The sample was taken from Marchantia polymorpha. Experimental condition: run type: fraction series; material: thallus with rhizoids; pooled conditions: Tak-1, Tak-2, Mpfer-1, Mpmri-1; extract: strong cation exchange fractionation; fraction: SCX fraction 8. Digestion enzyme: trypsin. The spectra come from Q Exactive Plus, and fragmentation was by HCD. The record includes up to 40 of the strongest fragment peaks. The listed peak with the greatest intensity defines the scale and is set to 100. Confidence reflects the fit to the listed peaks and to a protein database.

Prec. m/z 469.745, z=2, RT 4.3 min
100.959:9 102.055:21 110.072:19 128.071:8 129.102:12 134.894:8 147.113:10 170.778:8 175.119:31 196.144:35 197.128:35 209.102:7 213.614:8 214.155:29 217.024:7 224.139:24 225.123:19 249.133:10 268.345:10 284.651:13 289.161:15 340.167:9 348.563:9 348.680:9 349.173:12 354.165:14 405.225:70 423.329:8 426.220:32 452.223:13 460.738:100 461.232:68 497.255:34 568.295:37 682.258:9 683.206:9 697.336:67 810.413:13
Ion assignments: 460.738 p-H2O 2+, 461.232 p-NH3 2+, 697.336 y6, 568.295 y5, 497.255 y4, 426.220 y3, 175.119 y1, 214.155 a2, 224.139 b2-H2O, 102.055 E immonium, 225.123 b2-NH3, 110.072 H immonium, 289.161 y2, 354.165 b3-NH3, 810.413 y7, 284.651 y5 2+, 349.173 y6 2+, 249.133 y4 2+, 340.167 y6-H2O 2+, 209.102 AH internal
Call: QLEAAHNR
ID confidence: 99%
Lower-ranked matches: -
Mods: none | Monoisotopic mass: 937.4730 Da | Matched intensity: 67% | Cleavages seen: 7 of 7 | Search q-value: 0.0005 | Source protein: Uncharacterized protein (AXG93_903s1110, A0A176VZB9) | Order not shown by the fragments: none